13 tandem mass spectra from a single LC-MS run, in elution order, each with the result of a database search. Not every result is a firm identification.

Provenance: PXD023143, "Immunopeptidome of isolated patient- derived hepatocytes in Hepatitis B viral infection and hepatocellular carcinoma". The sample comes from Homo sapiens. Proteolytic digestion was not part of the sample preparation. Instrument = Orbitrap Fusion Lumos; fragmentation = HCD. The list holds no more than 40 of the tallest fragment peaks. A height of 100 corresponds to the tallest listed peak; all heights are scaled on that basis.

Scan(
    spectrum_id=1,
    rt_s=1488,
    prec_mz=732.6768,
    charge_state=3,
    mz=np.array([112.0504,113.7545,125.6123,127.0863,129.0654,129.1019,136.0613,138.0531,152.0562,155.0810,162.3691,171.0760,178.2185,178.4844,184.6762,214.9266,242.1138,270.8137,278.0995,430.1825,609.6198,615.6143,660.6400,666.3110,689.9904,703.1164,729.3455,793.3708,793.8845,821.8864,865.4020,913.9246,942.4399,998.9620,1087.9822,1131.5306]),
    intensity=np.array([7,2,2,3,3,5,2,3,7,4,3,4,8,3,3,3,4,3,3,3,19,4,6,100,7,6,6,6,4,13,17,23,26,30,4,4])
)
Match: unknown

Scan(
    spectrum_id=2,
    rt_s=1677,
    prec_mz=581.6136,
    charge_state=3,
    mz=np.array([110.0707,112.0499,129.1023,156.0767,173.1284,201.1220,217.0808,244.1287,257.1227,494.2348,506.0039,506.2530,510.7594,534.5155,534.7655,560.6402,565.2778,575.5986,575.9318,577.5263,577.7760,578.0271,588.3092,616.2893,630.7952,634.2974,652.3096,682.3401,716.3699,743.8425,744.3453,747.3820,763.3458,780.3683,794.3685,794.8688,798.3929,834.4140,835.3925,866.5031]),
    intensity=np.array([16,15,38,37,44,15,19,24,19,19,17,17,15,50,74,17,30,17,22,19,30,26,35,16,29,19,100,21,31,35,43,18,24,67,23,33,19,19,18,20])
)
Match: unknown

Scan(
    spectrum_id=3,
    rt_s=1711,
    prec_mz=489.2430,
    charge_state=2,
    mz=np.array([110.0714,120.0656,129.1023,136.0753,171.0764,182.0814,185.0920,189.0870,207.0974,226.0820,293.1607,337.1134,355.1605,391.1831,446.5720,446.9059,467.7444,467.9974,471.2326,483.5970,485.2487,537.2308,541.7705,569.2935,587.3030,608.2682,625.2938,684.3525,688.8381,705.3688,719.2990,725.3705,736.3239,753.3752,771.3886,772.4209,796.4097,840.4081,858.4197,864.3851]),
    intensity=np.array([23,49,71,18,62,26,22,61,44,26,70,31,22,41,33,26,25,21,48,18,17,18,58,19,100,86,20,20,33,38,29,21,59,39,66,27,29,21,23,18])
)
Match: KELSEPSST (prob. 90%)
Calculated mass: 976.4713 Da
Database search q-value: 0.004
From protein: Carbamoyl-phosphate synthase [ammonia], mitochondrial (CPS1, P31327)
Position in protein: 841-849
Peak assignments:
- y1, 120.07
- y2-18, 189.09
- y2, 207.10
- y4, 391.18
- b5-18, 569.29
- b5, 587.30
- b6, 684.35
- b7-18, 753.38
- b7, 771.39
- b8-18, 840.41
- b8, 858.42

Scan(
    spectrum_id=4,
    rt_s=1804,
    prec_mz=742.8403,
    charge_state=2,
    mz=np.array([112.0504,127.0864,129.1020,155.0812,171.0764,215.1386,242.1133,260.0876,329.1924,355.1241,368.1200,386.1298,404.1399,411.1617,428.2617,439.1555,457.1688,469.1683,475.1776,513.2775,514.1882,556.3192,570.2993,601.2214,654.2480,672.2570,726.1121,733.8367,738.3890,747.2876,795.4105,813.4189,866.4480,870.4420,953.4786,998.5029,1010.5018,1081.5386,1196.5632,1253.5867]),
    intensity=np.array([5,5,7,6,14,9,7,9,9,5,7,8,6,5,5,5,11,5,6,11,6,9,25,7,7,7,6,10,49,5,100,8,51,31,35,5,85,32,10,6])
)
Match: EGADNQGAGEQGRPV (prob. 90%)
Calculated mass: 1483.6651 Da
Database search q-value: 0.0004
From protein: Y-box-binding protein 1 (YBX1, P67809)
Position in protein: 219-233
Peak assignments:
- y2, 215.14
- b4-18, 355.12
- y4, 428.26
- b5-18, 469.17
- y5, 556.32
- b7-18, 654.25
- b7, 672.26
- precursor-18(2+), 733.84
- y8-18, 795.41
- y8, 813.42
- y9, 870.44
- y10, 998.50

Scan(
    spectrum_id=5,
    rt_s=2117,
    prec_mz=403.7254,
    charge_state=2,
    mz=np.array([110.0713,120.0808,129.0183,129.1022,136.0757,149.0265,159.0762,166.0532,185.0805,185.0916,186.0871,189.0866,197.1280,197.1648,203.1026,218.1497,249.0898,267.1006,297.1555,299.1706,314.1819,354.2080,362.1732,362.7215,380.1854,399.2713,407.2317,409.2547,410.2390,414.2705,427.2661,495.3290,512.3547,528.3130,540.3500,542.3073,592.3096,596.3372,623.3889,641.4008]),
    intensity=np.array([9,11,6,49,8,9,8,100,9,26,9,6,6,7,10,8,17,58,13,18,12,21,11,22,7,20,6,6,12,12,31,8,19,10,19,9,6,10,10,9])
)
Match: unassigned

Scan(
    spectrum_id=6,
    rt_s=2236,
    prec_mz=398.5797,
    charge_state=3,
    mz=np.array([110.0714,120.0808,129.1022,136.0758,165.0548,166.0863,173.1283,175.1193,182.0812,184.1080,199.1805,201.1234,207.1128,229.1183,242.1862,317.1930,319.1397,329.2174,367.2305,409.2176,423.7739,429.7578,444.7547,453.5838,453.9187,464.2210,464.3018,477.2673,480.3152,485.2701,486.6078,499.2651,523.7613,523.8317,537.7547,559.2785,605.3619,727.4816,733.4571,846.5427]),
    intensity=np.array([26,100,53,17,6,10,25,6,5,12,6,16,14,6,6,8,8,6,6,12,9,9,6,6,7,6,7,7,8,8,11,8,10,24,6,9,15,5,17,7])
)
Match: FSLIKKGKATT (prob. 99%)
Calculated mass: 1192.7180 Da
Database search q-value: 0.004
From protein: Carbamoyl-phosphate synthase [ammonia], mitochondrial (CPS1, P31327)
Position in protein: 395-405
Peak assignments:
- imm(F), 120.08
- a2, 207.11
- y7(2+), 367.23
- y8(2+), 423.77
- y5, 477.27
- y9(2+), 480.32
- y10(2+), 523.83
- y6, 605.36
- y7, 733.46
- y8, 846.54

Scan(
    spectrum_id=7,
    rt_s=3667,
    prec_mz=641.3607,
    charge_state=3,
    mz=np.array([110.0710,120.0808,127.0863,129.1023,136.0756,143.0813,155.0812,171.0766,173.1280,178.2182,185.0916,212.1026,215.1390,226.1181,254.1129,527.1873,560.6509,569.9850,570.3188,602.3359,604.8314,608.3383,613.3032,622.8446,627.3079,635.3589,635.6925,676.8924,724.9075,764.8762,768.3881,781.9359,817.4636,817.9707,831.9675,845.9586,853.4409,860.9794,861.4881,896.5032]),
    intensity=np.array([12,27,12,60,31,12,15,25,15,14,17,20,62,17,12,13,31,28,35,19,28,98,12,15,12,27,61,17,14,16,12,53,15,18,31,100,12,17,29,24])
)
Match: [Acetyl]-AASAARGAAALRRSINQPV (prob. 60%)
Peak assignments:
- internal AA, 143.08
- b2, 185.09
- y2, 215.14
- internal QP, 226.12
- b3-18, 254.11
- y5, 570.32
- precursor-18(3+), 635.36
- precursor-17(3+), 635.69
- b14(2+), 676.89
- b15-17(2+), 724.91
- b16-17(2+), 781.94
- y16-17(2+), 817.46
- y16-17(2+) iso1, 817.97
- b17-17(2+), 845.96
- y17-17(2+), 860.98
- y17-17(2+) iso1, 861.49
- y18-17(2+), 896.50

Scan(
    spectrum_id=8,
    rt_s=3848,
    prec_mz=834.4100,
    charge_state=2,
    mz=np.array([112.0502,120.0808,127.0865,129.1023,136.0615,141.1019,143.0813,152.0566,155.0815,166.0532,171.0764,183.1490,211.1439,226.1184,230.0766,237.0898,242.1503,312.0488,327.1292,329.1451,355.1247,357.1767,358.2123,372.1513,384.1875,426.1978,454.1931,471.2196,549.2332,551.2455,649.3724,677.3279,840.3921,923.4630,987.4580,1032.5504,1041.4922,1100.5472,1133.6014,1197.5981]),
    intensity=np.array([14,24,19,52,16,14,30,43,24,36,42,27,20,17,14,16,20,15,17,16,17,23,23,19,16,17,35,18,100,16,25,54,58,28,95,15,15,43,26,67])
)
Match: AAVDNPIFYKPNTAM[Oxidation] (prob. 99%)
Calculated mass: 1666.8025 Da
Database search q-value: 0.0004
From protein: NAD(P) transhydrogenase, mitochondrial (NNT, Q13423)
Position in protein: 1050-1064
Peak assignments:
- imm(F), 120.08
- b2, 143.08
- y1, 166.05
- internal PI-28, 183.15
- internal PI, 211.14
- internal DN, 230.08
- y2, 237.09
- b3, 242.15
- internal DNP, 327.13
- internal VDN, 329.15
- b4, 357.18
- internal PIF, 358.21
- internal PNTA, 384.19
- internal VDNP, 426.20
- b5-17, 454.19
- b5, 471.22
- y5, 549.23
- b6-17, 551.25
- internal PIFYK, 649.37
- y6, 677.33
- y7, 840.39
- y8-64, 923.46
- y8, 987.46
- y9, 1100.55
- y10-64, 1133.60
- y10, 1197.60

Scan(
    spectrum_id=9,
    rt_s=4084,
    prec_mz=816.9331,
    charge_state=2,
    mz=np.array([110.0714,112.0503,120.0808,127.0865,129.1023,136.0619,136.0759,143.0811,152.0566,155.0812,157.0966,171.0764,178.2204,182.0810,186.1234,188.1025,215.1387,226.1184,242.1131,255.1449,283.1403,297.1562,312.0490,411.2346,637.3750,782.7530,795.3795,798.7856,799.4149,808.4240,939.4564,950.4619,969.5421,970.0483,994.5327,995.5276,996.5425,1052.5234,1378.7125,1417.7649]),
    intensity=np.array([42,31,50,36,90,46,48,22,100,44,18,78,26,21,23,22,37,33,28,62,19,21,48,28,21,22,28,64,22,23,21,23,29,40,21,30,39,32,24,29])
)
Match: no reliable match

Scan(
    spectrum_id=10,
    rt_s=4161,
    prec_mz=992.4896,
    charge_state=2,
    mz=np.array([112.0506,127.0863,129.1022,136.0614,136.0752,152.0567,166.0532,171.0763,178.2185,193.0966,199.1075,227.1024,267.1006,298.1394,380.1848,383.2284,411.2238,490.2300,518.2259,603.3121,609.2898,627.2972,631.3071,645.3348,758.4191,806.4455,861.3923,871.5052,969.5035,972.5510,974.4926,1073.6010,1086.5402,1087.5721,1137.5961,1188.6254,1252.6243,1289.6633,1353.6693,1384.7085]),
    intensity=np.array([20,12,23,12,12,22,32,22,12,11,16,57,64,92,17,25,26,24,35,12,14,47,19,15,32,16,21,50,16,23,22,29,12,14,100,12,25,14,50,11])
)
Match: GYPEAITDPAYKGQILTM[Oxidation] (prob. 99%)
Calculated mass: 1982.9659 Da
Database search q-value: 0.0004
From protein: Carbamoyl-phosphate synthase [ammonia], mitochondrial (CPS1, P31327)
Position in protein: 79-96
Peak assignments:
- imm(Y), 136.08
- y1, 166.05
- a2, 193.10
- y2, 267.10
- internal PEA, 298.14
- y3, 380.18
- internal PEAI, 411.22
- a5, 490.23
- b5, 518.23
- y5-18, 603.31
- internal PEAITD, 627.30
- b6, 631.31
- internal PAYKGQ, 645.33
- y7, 806.45
- y8, 969.50
- y10-64, 1073.60
- y10, 1137.60
- y11-64, 1188.63
- y11, 1252.62
- y12, 1353.67

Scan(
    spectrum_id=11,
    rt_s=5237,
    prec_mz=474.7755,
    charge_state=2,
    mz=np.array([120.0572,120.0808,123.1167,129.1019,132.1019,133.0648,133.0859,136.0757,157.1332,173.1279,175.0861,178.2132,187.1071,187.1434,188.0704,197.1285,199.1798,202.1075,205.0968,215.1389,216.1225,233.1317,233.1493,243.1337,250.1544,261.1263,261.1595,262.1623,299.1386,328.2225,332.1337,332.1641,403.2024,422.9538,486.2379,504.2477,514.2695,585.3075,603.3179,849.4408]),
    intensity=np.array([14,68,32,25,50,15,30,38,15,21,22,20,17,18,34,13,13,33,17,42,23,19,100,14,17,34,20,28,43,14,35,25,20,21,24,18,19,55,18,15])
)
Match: M[Oxidation]LAATVLTL (prob. 99%)
Calculated mass: 947.5362 Da
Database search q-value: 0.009
From protein: Cholesteryl ester transfer protein (CETP, P11597)
Position in protein: 1-9
Peak assignments:
- y1, 132.10
- b2-64, 197.13
- y2-18, 215.14
- a2, 233.13
- y2, 233.15
- b2, 261.13
- y3-18, 328.22
- b3, 332.16
- b4, 403.20
- b5-18, 486.24
- b5, 504.25
- b6-18, 585.31
- b6, 603.32

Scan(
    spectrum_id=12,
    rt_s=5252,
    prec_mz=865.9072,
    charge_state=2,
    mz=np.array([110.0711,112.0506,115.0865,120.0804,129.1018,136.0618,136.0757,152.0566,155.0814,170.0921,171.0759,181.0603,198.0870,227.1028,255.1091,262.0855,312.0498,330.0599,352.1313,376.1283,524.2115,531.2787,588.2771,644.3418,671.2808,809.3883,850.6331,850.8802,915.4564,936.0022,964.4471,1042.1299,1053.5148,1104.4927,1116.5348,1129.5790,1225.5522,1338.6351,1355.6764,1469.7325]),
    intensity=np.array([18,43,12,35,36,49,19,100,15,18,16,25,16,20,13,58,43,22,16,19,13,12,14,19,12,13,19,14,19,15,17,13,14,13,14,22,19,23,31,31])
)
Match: NM[Oxidation]GGPETLGDVHDFLL (prob. 90%)
Calculated mass: 1729.7981 Da
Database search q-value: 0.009
From protein: Ferrochelatase, mitochondrial (FECH, P22830)
Position in protein: 75-90
Peak assignments:
- imm(H), 110.07
- imm(F), 120.08
- b2-64, 198.09
- b3-64, 255.11
- b2, 262.09
- b4, 376.13
- y5, 644.34
- y8, 915.46
- y10, 1129.58
- y12, 1355.68
- y14, 1469.73

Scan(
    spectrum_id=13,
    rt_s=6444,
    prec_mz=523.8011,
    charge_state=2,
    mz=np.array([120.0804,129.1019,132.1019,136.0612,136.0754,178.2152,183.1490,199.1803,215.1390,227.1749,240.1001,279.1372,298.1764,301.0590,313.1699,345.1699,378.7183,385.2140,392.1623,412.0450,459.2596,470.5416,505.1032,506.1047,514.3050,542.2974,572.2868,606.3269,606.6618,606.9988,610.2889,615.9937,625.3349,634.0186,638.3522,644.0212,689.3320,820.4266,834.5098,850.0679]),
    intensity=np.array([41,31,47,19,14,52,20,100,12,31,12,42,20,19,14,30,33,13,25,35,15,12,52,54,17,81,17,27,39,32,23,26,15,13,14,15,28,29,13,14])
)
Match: LLPISPFM[Oxidation]L (prob. 75%)
Peak assignments:
- imm(F), 120.08
- y1, 132.10
- a2, 199.18
- y2-64, 215.14
- b2, 227.17
- y2, 279.14
- internal PIS, 298.18
- internal PFM[Oxidation], 392.16
- y4-64, 459.26
- internal PISPF, 542.30
- y5, 610.29
- internal PISPFM[Oxidation], 689.33
- y7, 820.43